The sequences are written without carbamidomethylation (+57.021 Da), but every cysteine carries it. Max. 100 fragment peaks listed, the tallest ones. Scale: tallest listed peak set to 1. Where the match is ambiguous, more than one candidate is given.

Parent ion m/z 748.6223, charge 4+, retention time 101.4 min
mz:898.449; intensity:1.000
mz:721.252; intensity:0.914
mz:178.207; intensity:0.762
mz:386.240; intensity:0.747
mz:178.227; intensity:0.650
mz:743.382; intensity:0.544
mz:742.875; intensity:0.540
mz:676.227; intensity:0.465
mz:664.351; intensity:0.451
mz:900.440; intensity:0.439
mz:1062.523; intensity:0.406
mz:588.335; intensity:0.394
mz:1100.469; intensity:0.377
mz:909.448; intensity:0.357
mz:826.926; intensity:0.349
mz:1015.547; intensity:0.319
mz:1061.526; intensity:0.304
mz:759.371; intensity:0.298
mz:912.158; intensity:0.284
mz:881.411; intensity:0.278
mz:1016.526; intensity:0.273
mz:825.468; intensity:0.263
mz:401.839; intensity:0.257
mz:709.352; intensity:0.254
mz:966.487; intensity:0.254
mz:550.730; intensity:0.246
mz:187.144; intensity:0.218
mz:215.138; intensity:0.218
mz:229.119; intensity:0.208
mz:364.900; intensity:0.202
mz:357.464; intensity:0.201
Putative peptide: TEHKLEITM(ox)LSQGVSM(ox)LYSFFMPAAK
P(correct): 60%
Close rivals: something unlisted, probability 40%
Measured neutral mass: 2990.460 Da
What each peak is: 386.24 (y4) | 664.35 (y6) | 742.88 (b13^2+) | 743.38 (b13^2+ M+1) | 826.93 (b15-H2O^2+) | 898.45 (y8) | 900.44 (b16-H2O^2+) | 909.45 (b16^2+) | 1061.53 (y9)

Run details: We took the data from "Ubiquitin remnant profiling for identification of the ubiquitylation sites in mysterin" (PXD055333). Organism of origin: Homo sapiens. The sample: strain: HEK293T; material: cells; genotype: mysterin RING finger mutant (H4014N) overexpression; extract: K-ε-GG ubiquitin remnant peptide enrichment. enzyme=trypsin. Fragment spectra were generated by HCD and measured on Orbitrap Fusion Lumos.